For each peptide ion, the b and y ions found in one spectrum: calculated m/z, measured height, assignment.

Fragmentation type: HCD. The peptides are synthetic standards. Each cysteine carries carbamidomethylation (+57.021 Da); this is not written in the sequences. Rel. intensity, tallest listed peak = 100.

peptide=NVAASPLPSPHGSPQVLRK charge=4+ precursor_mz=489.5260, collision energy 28
214.119 19% <b(2)>
285.156 8% <b(3)>
356.193 2% <b(4)>
370.742 3% <y(6) 2+>
416.298 2% <y(3)>
434.914 6% <y(12) 3+>
443.225 2% <b(5)>
472.609 2% <y(13) 3+>
504.960 13% <y(14) 3+>
511.299 4% <y(9) 2+>
515.366 2% <y(4)>
533.970 11% <y(15) 3+>
559.825 17% <y(10) 2+>
603.341 4% <y(11) 2+>
651.867 100% <y(12) 2+>
653.362 3% <b(7)>
708.410 11% <y(13) 2+>
740.478 4% <y(6)>
756.936 31% <y(14) 2+>
800.452 11% <y(15) 2+>
835.970 2% <y(16) 2+>
884.531 4% <y(8)>
1021.590 1% <y(9)>
1118.643 2% <y(10)>
1302.728 1% <y(12)>

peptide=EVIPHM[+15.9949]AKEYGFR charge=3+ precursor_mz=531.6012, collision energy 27
229.118 18% <b(2)>
342.202 2% <b(3)>
379.209 6% <y(3)>
509.245 3% <y(8) 2+>
526.266 15% <b(9) 2+>
542.272 5% <y(4)>
577.774 16% <y(9) 2+>
626.301 100% <y(10) 2+>
671.315 4% <y(5)>
682.843 17% <y(11) 2+>
870.447 2% <y(7)>
1017.482 3% <y(8)>

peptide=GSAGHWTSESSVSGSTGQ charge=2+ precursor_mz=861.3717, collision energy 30
145.061 8% <b(2)>
147.076 100% <y(1)>
204.098 82% <y(2)>
305.146 55% <y(3)>
392.178 16% <y(4)>
410.178 28% <b(5)>
449.199 18% <y(5)>
536.231 62% <y(6)>
596.258 35% <b(6)>
665.787 10% <b(14) 2+>
697.305 29% <b(7)>
722.332 9% <y(8)>
784.337 15% <b(8)>
913.380 33% <b(9)>
1000.412 31% <b(10)>
1087.444 36% <b(11)>
1186.512 68% <b(12)>
1273.544 32% <b(13)>
1312.565 13% <y(13)>
1330.566 24% <b(14)>
1417.598 22% <b(15)>

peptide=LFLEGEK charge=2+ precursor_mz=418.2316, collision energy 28
147.113 5% <y(1)>
261.160 23% <b(2)>
276.155 2% <y(2)>
333.177 20% <y(3)>
361.690 2% <y(6) 2+>
462.219 17% <y(4)>
575.304 100% <y(5)>
722.372 53% <y(6)>

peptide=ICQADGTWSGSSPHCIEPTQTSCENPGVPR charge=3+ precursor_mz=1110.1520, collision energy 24
272.172 75% <y(2)>
274.122 56% <b(2)>
402.181 31% <b(3)>
473.218 31% <b(4)>
525.314 38% <y(5)>
588.245 31% <b(5)>
639.357 12% <y(6)>
721.838 62% <y(13) 2+>
746.314 12% <b(7)>
786.360 12% <y(14) 2+>
879.372 12% <b(16) 2+>
928.431 6% <y(8)>
932.393 12% <b(8)>
943.893 44% <b(17) 2+>
991.446 12% <y(17) 2+>
1015.463 25% <y(9)>
1019.425 38% <b(9)>
1039.973 56% <y(18) 2+>
1083.489 31% <y(19) 2+>
1116.510 25% <y(10)>
1127.005 19% <y(20) 2+>
1155.516 75% <y(21) 2+>
1199.031 100% <y(22) 2+>
1292.071 88% <y(23) 2+>
1342.595 19% <y(24) 2+>
1371.106 100% <y(25) 2+>
1402.571 19% <b(25) 2+>
1428.619 81% <y(26) 2+>
1442.669 44% <y(13)>
1464.138 75% <y(27) 2+>
1528.167 56% <y(28) 2+>
1529.142 38% <b(28) 2+>
1571.712 12% <y(14)>
1886.780 12% <b(17)>

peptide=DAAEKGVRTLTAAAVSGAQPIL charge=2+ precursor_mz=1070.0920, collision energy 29
187.071 6% <b(2)>
245.186 15% <y(2)>
258.108 8% <b(3)>
342.239 100% <y(3)>
387.151 6% <b(4)>
470.297 10% <y(4)>
607.330 3% <b(12) 2+>
642.849 13% <b(13) 2+>
678.367 30% <b(14) 2+>
685.388 11% <y(7)>
727.902 18% <b(15) 2+>
771.418 9% <b(16) 2+>
784.456 4% <y(8)>
799.928 12% <b(17) 2+>
827.437 5% <b(8)>
835.447 23% <b(18) 2+>
899.476 69% <b(19) 2+>
926.531 4% <y(10)>
928.485 2% <b(9)>
948.003 9% <b(20) 2+>
1004.545 15% <b(21) 2+>
1012.579 3% <y(21) 2+>
1041.569 7% <b(10)>
1098.615 3% <y(12)>
1142.616 4% <b(11)>
1213.654 8% <b(12)>
1284.691 16% <b(13)>
1355.728 17% <b(14)>
1454.796 31% <b(15)>
1541.828 9% <b(16)>
1598.850 5% <b(17)>
1624.938 4% <y(17)>
1669.887 21% <b(18)>
1797.945 52% <b(19)>

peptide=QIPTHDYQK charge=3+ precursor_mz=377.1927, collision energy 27
147.113 19% <y(1)>
242.150 4% <b(2)>
275.171 5% <y(2)>
345.664 28% <y(5) 2+>
346.672 2% <b(6) 2+>
396.188 28% <y(6) 2+>
428.203 4% <b(7) 2+>
438.235 17% <y(3)>
444.714 100% <y(7) 2+>
492.233 4% <b(8) 2+>
501.256 2% <y(8) 2+>
553.262 29% <y(4)>
690.321 30% <y(5)>
692.336 2% <b(6)>
791.368 23% <y(6)>
855.400 1% <b(7)>
888.421 4% <y(7)>

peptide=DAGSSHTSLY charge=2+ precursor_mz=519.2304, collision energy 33
182.081 100% <y(1)>
187.071 49% <b(2)>
244.093 10% <b(3)>
295.165 10% <y(2)>
331.125 2% <b(4)>
372.151 2% <b(8) 2+>
555.216 9% <b(6)>
620.304 6% <y(5)>
656.263 12% <b(7)>
743.295 28% <b(8)>
794.368 5% <y(7)>
851.389 36% <y(8)>
856.380 18% <b(9)>

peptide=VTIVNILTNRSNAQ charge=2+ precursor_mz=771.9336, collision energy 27
147.076 24% <y(1)>
201.123 18% <b(2)>
218.114 12% <y(2)>
314.207 23% <b(3)>
332.156 2% <y(3)>
413.276 17% <b(4)>
419.188 3% <y(4)>
527.319 14% <b(5)>
575.290 8% <y(5)>
606.359 2% <b(11) 2+>
640.403 18% <b(6)>
663.380 2% <b(12) 2+>
689.333 21% <y(6)>
698.899 13% <b(13) 2+>
753.487 3% <b(7)>
790.380 64% <y(7)>
854.535 1% <b(8)>
903.464 100% <y(8)>
1016.548 28% <y(9)>
1124.679 7% <b(10)>
1130.591 73% <y(10)>
1211.711 7% <b(11)>
1229.660 31% <y(11)>
1325.754 11% <b(12)>
1342.744 8% <y(12)>
1396.791 10% <b(13)>

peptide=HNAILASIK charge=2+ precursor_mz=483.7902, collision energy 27
147.113 41% <y(1)>
252.109 64% <b(2)>
260.197 13% <y(2)>
275.161 1% <b(5) 2+>
310.679 3% <b(6) 2+>
323.146 12% <b(3)>
347.229 15% <y(3)>
354.195 6% <b(7) 2+>
418.266 11% <y(4)>
436.230 15% <b(4)>
531.350 15% <y(5)>
549.314 13% <b(5)>
620.352 20% <b(6)>
644.434 16% <y(6)>
707.383 34% <b(7)>
715.471 68% <y(7)>
820.468 9% <b(8)>
829.514 100% <y(8)>

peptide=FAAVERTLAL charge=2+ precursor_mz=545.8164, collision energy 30
132.102 29% <y(1)>
203.139 18% <y(2)>
219.113 66% <b(2)>
290.150 25% <b(3)>
388.208 5% <b(7) 2+>
389.218 1% <b(4)>
444.751 4% <b(8) 2+>
573.372 9% <y(5)>
674.362 4% <b(6)>
702.414 37% <y(6)>
775.410 6% <b(7)>
801.483 34% <y(7)>
872.520 100% <y(8)>
888.494 16% <b(8)>
943.557 22% <y(9)>
959.531 11% <b(9)>